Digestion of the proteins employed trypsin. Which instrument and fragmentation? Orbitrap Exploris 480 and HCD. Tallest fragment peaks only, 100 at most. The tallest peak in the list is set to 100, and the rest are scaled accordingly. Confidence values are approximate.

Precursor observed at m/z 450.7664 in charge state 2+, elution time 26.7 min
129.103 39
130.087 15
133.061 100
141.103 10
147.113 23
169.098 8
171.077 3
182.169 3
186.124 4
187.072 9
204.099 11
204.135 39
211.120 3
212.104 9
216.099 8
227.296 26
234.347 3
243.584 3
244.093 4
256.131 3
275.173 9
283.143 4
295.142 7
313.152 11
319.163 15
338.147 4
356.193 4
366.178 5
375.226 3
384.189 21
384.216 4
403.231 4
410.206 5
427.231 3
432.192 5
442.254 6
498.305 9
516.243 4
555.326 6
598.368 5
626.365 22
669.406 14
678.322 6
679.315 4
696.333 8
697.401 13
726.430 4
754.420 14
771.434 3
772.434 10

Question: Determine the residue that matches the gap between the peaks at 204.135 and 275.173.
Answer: The separation is 71.038, consistent with alanine (A) at residue mass 71.037.

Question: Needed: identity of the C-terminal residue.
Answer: Residue: lysine (K).

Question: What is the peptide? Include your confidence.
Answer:
  RLIDGAAGK, 98%

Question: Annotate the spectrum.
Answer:
ion	m/z
y1-18	129.103
y1-17	130.087
y1	147.113
y2-18	186.124
y2	204.135
internal-DGA	244.093
y3	275.173
y5	403.231
precursor-17^2+	442.254
b4	498.305
b5	555.326
a6	598.368
b6	626.365
a7	669.406
b7	697.401
a8	726.430
b8	754.420

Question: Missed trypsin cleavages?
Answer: The chain stayed uncut after R1, which makes 1.